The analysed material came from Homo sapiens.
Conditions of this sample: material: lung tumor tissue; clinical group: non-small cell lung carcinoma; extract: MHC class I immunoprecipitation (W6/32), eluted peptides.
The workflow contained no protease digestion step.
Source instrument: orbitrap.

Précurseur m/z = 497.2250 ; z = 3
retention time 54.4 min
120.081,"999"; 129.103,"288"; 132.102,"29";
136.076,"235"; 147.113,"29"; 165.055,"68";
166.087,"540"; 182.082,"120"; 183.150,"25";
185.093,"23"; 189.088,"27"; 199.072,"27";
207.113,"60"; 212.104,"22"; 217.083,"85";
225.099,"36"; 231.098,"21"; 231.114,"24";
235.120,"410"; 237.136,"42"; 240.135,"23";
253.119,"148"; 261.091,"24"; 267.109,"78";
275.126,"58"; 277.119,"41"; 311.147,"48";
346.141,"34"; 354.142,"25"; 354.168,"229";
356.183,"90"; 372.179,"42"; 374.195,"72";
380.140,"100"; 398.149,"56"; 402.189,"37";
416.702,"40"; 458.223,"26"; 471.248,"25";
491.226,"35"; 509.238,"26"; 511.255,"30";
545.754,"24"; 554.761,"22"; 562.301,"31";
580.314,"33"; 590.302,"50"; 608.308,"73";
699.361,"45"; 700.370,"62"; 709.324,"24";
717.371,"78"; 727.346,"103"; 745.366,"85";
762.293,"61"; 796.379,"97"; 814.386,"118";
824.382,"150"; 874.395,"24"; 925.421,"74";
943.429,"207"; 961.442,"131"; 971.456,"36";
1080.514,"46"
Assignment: HPHHVHSEFESF
Certainty: confident
Mods: none | Molecular formula: C68H88N20O19 | Mass error: -0.2 ppm | Matched intensity: 62% | Cleavages seen: 10 of 11 | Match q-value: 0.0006 | Precursor neutral mass: 1488.653 Da
Explained peaks: immonium F (120.081); y1+ (166.087); internal-SE-CO (189.088); internal-SE-H2O (199.072); internal-SE (217.083); internal-HS (225.099); b2+ (235.120); internal-HV (237.136); y2+ (253.119); internal-HH (275.126); internal-EF (277.119); internal-HSE (354.142); b3-H2O+ (354.168); b3+ (372.179); internal-HHV (374.195); b7++ (416.702); internal-PHHV (471.248); b4+ (509.238); internal-HHVH (511.255); b9-H2O++ (545.754); b9++ (554.761); a5+ (580.314); b5-H2O+ (590.302); b5+ (608.308); a6+ (717.371); b6+ (745.366); b7-H2O+ (814.386); b8-H2O+ (943.429); b8+ (961.442)